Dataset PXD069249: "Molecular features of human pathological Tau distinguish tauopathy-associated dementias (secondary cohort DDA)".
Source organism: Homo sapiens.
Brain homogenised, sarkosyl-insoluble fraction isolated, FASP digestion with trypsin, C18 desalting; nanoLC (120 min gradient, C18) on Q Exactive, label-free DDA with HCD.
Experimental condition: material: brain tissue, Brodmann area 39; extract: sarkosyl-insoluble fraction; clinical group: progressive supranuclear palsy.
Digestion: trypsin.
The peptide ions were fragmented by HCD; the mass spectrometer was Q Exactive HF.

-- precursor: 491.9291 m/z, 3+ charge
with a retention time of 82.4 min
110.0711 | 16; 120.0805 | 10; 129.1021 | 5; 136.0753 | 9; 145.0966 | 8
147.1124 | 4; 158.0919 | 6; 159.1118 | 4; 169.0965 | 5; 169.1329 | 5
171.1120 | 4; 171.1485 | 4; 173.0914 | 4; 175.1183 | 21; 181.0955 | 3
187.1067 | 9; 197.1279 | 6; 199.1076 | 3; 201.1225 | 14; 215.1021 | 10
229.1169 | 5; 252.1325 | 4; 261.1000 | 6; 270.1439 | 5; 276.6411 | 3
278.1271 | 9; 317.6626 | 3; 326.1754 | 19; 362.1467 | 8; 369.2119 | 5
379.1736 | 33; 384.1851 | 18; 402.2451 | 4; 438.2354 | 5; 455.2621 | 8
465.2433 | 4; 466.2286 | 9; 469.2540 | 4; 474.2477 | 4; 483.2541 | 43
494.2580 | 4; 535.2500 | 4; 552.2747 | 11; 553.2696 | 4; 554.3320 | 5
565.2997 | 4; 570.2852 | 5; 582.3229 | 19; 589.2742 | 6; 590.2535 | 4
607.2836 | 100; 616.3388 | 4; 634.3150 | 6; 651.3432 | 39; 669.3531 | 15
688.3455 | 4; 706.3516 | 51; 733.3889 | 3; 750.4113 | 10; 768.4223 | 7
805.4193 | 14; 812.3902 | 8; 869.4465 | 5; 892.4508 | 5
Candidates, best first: {"VPTANVSVVDLTCR": "near certain"}
Modifications: none
Elemental formula: C62H108N18O21S
Calculated monoisotopic mass: 1472.7657 Da
Matched intensity: 80%
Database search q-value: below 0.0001
Species: Homo sapiens
Fragment assignments: y1 (175.1183); y2 (278.1271); y3 (379.1736); y5 (607.2836); y6 (706.3516); y7 (805.4193); y8 (892.4508); b2 (197.1279); b4 (369.2119); b5 (483.2541); b6 (582.3229); b7 (669.3531); b8 (768.4223); y1-NH3 (158.0919); y2-NH3 (261.1000); y3-NH3 (362.1467); y4-H2O (474.2477); y5-H2O (589.2742); y5-NH3 (590.2535); y6-H2O (688.3455); b5-H2O (465.2433); b5-NH3 (466.2286); b6-NH3 (565.2997); b7-H2O (651.3432); b8-H2O (750.4113); a2 (169.1329); a5 (455.2621); int(TA-CO) (145.0966); int(VS-CO) (159.1118); int(VS-H2O) (169.0965); int(PT-CO) (171.1120); int(TA) (173.0914); int(PT-H2O) (181.0955); int(VS) (187.1067); int(PT) (199.1076); int(DL-CO) (201.1225); int(VD) (215.1021); int(DL) (229.1169); int(PTA-H2O) (252.1325); int(PTA) (270.1439); int(PTAN) (384.1851); int(PTANVS) (570.2852)